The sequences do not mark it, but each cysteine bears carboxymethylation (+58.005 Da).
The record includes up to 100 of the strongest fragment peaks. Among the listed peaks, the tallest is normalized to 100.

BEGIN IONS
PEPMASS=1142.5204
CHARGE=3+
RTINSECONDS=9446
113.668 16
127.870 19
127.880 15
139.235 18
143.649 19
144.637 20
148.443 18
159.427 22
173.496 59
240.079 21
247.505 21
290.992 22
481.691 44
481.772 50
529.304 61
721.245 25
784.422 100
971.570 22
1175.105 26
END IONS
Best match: IGFPETTEEELEEIASENSDCIFPSAPDVKA - tentative, 60%; anything else - tentative, 40%
Observed mass: 3424.539 Da
Ions assigned:
529.304 → y5
784.422 → y8

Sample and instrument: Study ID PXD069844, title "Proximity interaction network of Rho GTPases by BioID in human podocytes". The analysed material came from Homo sapiens. Conditions of this sample: material: immortalized podocytes, streptavidin pulldown; treatment: BioID bait Cdc42; genotype: wild type. The peptides result from digestion with trypsin. Spectrometer: Orbitrap Fusion.